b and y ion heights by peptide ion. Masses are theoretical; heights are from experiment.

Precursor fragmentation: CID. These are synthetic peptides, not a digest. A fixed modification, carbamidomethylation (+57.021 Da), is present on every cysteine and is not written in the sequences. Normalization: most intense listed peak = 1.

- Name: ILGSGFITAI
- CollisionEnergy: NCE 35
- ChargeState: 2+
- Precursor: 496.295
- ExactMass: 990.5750
mass/charge,Abund,annotation
203.139,0.164,y2
227.175,0.125,b2
284.197,0.060,b3
304.187,0.345,y3
371.229,0.098,b4
417.271,1.000,y4
428.250,0.257,b5
564.339,0.031,y5
575.319,0.535,b6
621.361,0.041,y6
688.403,0.545,b7
708.393,0.069,y7
765.414,0.282,y8
789.451,0.386,b8
860.488,0.814,b9
878.498,0.159,y9
$$$$

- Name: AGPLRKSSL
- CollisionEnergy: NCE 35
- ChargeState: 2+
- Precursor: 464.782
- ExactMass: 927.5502
mass/charge,Abund,annotation
132.102,0.002,y1
219.134,0.066,y2
226.119,0.027,b3
248.156,0.021,b5^2
306.166,0.017,y3
312.203,0.020,b6^2
339.203,0.010,b4
352.227,0.004,y6^2
355.719,0.180,b7^2
399.235,0.243,b8^2
400.753,1.000,y7^2
429.264,0.452,y8^2
434.261,0.070,y4
495.304,0.082,b5
590.362,0.066,y5
623.399,0.215,b6
703.446,0.048,y6
710.431,0.079,b7
797.463,0.009,b8
800.499,0.049,y7
857.520,0.007,y8
$$$$

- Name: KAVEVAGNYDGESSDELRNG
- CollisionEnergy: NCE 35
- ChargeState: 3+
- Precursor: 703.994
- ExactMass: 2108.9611
mass/charge,Abund,annotation
200.139,0.003,b2
230.137,0.017,y4^2
264.163,0.003,b5^2
299.208,0.034,b3
328.192,0.023,b7^2
346.183,0.169,y3
352.172,0.017,y6^2
385.214,0.029,b8^2
395.688,0.029,y7^2
428.250,0.050,b4
439.204,0.124,y8^2
459.267,0.229,y4
466.745,0.049,b9^2
524.259,0.100,b10^2
527.319,0.136,b5
532.236,0.125,y10^2
588.310,0.176,y5
598.356,0.161,b6
617.291,0.360,b12^2
655.377,0.078,b7
660.807,0.338,b13^2
671.281,0.029,y12^2
728.303,0.030,y13^2
761.836,0.085,b15^2
769.420,0.109,b8
790.369,0.140,y7
792.332,0.123,y15^2
826.358,0.214,b16^2
877.401,0.197,y8
882.900,0.304,b17^2
906.388,0.073,y17^2
932.484,0.093,b9
960.950,1.000,b18^2
991.440,0.147,y19^2
1006.444,0.020,y9
1047.510,0.088,b10
1063.465,0.054,y10
1104.532,0.061,b11
1178.492,0.023,y11
1233.575,0.048,b12
1320.607,0.012,b13
1407.639,0.001,b14
$$$$

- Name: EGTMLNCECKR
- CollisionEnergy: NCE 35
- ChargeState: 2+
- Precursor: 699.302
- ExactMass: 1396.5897
mass/charge,Abund,annotation
288.119,0.064,b3
303.214,0.043,y2
376.663,0.016,y5^2
419.159,0.037,b4
433.684,0.060,y6^2
463.245,0.211,y3
490.226,0.142,y7^2
532.244,0.037,b5
555.746,0.317,y8^2
592.287,0.157,y4
606.270,0.238,y9^2
634.781,0.346,y10^2
646.286,0.233,b6
752.318,0.357,y5
806.317,0.018,b7
866.361,1.000,y6
935.360,0.021,b8
979.445,0.456,y7
1095.390,0.015,b9
1110.485,0.082,y8
1211.533,0.002,y9
1223.485,0.057,b10
1268.554,0.004,y10
$$$$

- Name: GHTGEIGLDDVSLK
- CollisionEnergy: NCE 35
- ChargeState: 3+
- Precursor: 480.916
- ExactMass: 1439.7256
mass/charge,Abund,annotation
147.113,0.047,y1
174.118,0.001,y3^2
177.082,0.001,b4^2
195.088,0.015,b2
223.652,0.004,y4^2
241.603,0.002,b5^2
260.197,0.082,y2
281.166,0.003,y5^2
296.135,0.006,b3
298.145,0.071,b6^2
326.656,0.144,b7^2
338.679,0.065,y6^2
347.229,0.110,y3
353.157,0.006,b4
383.198,0.851,b8^2
395.221,0.249,y7^2
423.732,0.396,y8^2
440.712,0.213,b9^2
446.297,0.067,y4
480.274,0.001,y9^2
498.225,0.069,b10^2
544.795,0.004,y10^2
547.759,0.172,b11^2
561.324,0.152,y5
573.306,0.007,y11^2
591.275,0.230,b12^2
595.283,0.306,b6
623.830,0.027,y12^2
647.817,0.458,b13^2
652.305,0.333,b7
676.351,1.000,y6
692.359,0.001,y13^2
765.389,0.029,b8
789.435,0.143,y7
846.457,0.142,y8
880.416,0.002,b9
959.541,0.001,y9
1181.543,0.004,b12
$$$$

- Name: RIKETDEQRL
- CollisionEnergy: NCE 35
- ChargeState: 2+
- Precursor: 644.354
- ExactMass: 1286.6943
mass/charge,Abund,annotation
270.192,0.025,b2
381.193,0.029,y6^2
398.287,0.112,b3
416.262,0.572,y3
500.757,0.006,b8^2
527.330,0.165,b4
545.304,0.800,y4
566.304,0.076,y9^2
578.807,0.456,b9^2
628.378,0.014,b5
660.331,0.007,y5
743.405,1.000,b6
761.379,0.144,y6
872.447,0.658,b7
890.421,0.074,y7
1000.506,0.031,b8
1018.516,0.035,y8
1131.600,0.086,y9
$$$$

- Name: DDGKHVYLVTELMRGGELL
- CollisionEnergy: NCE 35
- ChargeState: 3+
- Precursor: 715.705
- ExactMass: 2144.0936
mass/charge,Abund,annotation
231.061,0.006,b2
245.186,0.037,y2
277.122,0.003,b5^2
288.083,0.001,b3
374.229,0.011,y3
388.210,0.002,y7^2
408.188,0.004,b7^2
416.178,0.005,b4
431.250,0.004,y4
464.730,0.009,b8^2
488.271,0.039,y5
509.273,0.003,y9^2
514.264,0.074,b9^2
553.237,0.016,b5
559.797,0.020,y10^2
564.788,0.041,b10^2
609.332,0.008,y11^2
629.309,0.114,b11^2
644.373,0.086,y6
652.305,0.021,b6
665.874,0.038,y12^2
685.851,0.156,b12^2
747.405,0.014,y13^2
751.371,0.082,b13^2
775.413,0.092,y7
815.368,0.013,b7
829.422,0.300,b14^2
857.933,0.038,b15^2
865.469,0.013,y15^2
886.443,0.128,b16^2
888.497,0.059,y8
928.452,0.013,b8
929.516,0.011,y16^2
950.965,1.000,b17^2
958.027,0.016,y17^2
1007.507,0.436,b18^2
1015.541,0.008,y18^2
1017.540,0.031,y9
1027.521,0.025,b9
1118.587,0.035,y10
1128.568,0.005,b10
1217.656,0.004,y11
1257.611,0.002,b11
1330.740,0.001,y12
1370.695,0.001,b12
1592.872,0.001,y14
$$$$